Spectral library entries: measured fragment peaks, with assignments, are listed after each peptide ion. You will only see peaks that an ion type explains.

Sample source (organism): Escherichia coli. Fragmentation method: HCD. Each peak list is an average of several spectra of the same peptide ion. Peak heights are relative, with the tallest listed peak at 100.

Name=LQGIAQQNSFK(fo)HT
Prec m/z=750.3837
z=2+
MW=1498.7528
mass/charge	rel_int	Annotation
101.072	9	Q immonium
110.071	30	H immonium
120.081	12	F immonium
143.118	19	int. GI-CO
171.113	24	int. GI
186.087	12	int. QG
200.103	11	int. AQ
225.123	33	b2-NH3
239.113	19	y2-H2O
242.150	95	b2
257.124	39	y2
299.171	100	b3
304.160	16	int. FK(fo)
413.212	16	y3
647.310	10	y5
743.350	6	y6-H2O
761.361	29	y6
872.383	21	y7-NH3
889.417	13	y7
1000.452	24	y8-NH3
1017.467	12	y8
1071.472	15	y9-NH3
1088.506	54	y9
1258.612	56	y11
$$$$
Probability: 95%

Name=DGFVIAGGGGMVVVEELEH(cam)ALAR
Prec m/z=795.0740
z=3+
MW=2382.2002
mass/charge	rel_int	Annotation
173.056	3	b2
175.119	14	y1
185.165	15	int. VI-CO
201.123	5	int. VE-CO
205.098	3	int. GF
213.160	8	int. VI
219.149	4	int. FV-CO
229.118	4	int. VE
246.091	3	int. GGM
246.156	5	y2
247.144	2	int. FV
292.129	8	a3
304.166	6	y5-NH3++
320.124	100	b3
359.241	4	y3
391.199	7	a4
419.191	37	b4
430.278	7	y4
532.277	6	b5
612.325	6	y10++
624.357	13	y5
661.857	8	y11++
711.391	9	y12++
753.399	11	y6
805.427	5	y14++
833.932	8	y15++
862.446	12	y16++
866.483	12	y7
890.955	50	y17++
917.476	4	y18-H2O++
926.473	61	y18++
983.015	34	y19++
995.527	16	y8
1032.549	7	y20++
1124.569	37	y9
1223.638	51	y10
1322.707	46	y11
1421.773	17	y12
$$$$
Probability: 99%

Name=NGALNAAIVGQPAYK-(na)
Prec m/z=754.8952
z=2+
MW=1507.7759
mass/charge	rel_int	Annotation
136.076	78	Y immonium
169.097	43	y1
172.072	65	b2
215.114	19	a3
226.083	10	b3-NH3
242.149	19	int. GAL
243.109	100	b3
332.161	9	y2
356.191	12	b4
500.253	12	y4
685.326	11	y6
746.379	24	precursor-NH3++
784.392	12	y7
897.475	13	y8
968.515	33	y9
1039.552	29	y10
1088.577	10	b12-H2O
1153.601	48	y11
1266.669	27	y12
$$$$
Probability: 99%

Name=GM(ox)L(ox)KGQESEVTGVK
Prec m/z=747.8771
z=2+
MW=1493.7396
mass/charge	rel_int	Annotation
129.102	100	y1-H2O
130.087	17	y1-NH3
147.113	37	y1
205.064	26	b2
246.182	13	y2
303.203	21	y3
404.250	25	y4
503.320	13	y5
581.310	17	y11++
702.364	7	y7-NH3
715.877	10	precursor-CH4SO++
719.394	22	y7
738.867	8	precursor-H2O++
848.437	22	y8
849.430	7	y8 isotope
976.493	14	y9
1016.481	9	y10-NH3
1033.517	89	y10
1161.607	10	y11
$$$$
Probability: 99%